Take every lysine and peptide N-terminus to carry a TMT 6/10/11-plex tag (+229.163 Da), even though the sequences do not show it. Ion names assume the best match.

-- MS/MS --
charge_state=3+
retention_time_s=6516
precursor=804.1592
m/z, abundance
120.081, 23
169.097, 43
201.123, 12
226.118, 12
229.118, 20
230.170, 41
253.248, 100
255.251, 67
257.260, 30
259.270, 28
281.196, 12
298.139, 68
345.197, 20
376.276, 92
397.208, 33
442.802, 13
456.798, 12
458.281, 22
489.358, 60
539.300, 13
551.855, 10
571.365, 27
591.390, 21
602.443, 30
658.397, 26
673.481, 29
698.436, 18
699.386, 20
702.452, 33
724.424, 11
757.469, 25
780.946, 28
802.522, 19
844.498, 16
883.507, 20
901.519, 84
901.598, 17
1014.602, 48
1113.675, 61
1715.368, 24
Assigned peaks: {"internal PA": 169.097, "internal IS": 201.123, "internal EV": 229.118, "cleaved tag": 230.170, "internal PAE": 298.139, "b1+": 345.197, "y1+": 376.276, "internal VPAE": 397.208, "b2+": 458.281, "y2+": 489.358, "b3+": 571.365, "y3+": 602.443, "b4+": 658.397, "y4+": 673.481, "b5+": 757.469, "y5+": 802.522, "b6+": 844.498, "b7-H2O+": 883.507, "b7+": 901.519, "y6+": 901.598, "b8+": 1014.602, "b9+": 1113.675}
Candidate: DLISVSGIVPAEVVEALLK
Certainty: 0.99
Could also be: none in contention
Mods: only the fixed ones
Precursor error: +2.4 ppm
Explained intensity: 63%
Backbone bonds with an ion: 15 of 18
From protein: Subunit of heteropentameric Replication factor C (RF-C) (KIW84_052596, A0A9D4WQI8)
Protein's organism: Pisum sativum

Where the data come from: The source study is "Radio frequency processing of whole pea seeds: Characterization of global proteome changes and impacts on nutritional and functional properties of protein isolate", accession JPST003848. Organism: Lathyrus oleraceus subsp. oleraceus. Experimental condition: material: seed protein isolate. Cleaved with trypsin. Tandem mass spectra were obtained on Q Exactive.